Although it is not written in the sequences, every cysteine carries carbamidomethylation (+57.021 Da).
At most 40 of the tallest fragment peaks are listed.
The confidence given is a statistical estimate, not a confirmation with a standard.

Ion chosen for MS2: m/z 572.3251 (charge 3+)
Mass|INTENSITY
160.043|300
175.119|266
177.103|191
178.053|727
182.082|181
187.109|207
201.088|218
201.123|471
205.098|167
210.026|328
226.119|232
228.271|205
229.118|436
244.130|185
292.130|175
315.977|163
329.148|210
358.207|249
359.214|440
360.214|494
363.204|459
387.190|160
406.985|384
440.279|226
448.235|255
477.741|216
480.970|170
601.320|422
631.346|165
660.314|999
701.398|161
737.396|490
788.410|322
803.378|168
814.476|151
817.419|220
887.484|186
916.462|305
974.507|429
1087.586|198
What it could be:
#1 LKGTVELSVKPDCIR	99%
Formula: C74H131N21O23S | Calculated monoisotopic mass: 1713.9447 Da | Share of listed intensity explained: 28% | Bond coverage: 8 of 14 | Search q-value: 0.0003 | Neutral mass: 1713.953 Da
What each peak is: y5 at 660.314 | y13^2 at 737.396 | y8 at 974.507 | y6 at 788.410 | y1 at 175.119 | y3 at 448.235 | y9 at 1087.586 | y7 at 887.484 | int GTVE at 387.190

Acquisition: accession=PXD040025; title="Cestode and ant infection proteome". The sample was obtained from Temnothorax nylanderi. The protease here was trypsin. The peptide ions were fragmented by HCD; the mass spectrometer was Q Exactive HF.